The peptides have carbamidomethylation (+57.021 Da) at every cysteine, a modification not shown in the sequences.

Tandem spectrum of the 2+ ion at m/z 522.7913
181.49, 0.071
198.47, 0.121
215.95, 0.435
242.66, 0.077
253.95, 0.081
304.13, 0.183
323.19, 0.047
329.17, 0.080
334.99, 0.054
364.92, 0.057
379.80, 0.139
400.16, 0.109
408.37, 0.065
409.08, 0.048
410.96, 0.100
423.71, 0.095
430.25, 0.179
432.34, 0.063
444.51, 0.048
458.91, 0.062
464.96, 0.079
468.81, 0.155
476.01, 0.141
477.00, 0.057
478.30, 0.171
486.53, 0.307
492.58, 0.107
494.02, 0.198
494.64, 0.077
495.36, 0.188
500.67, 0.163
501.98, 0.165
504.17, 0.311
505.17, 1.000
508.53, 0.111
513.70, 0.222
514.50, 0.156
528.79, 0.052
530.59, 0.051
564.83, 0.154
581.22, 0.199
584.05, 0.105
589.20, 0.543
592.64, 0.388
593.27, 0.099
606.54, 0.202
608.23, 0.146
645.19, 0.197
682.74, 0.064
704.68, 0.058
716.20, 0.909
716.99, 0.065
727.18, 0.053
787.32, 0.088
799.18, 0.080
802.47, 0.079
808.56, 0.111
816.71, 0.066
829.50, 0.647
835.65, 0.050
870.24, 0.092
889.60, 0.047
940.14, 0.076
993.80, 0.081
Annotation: 304.13 y2; 645.19 y5; 323.19 y5++; 716.20 y6; 829.50 y7; 215.95 b2; 329.17 b3; 400.16 b4; 870.24 b8; 513.70 precursor-H2O++
Match: SQIADLLER (99%)
Mass error: +6.6 ppm
Intensity explained: 28%
Cleavages seen: 5 of 8
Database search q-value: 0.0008
Precursor neutral mass: 1043.568 Da
Residues whose order the peaks leave open: S1-Q2, D5-L7

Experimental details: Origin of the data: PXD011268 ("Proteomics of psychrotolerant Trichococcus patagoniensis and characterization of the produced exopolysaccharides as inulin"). The biological source of the sample is Trichococcus patagoniensis. The sample: strain: DSM 18806T; material: cells; treatment: growth at 0 °C; extract: French press lysate, in-gel tryptic digest; fraction: gel slice b. enzyme=trypsin. Recorded with CID fragmentation (instrument: LTQ Orbitrap). Fragments were measured at unit resolution, so match them within 0.5 m/z.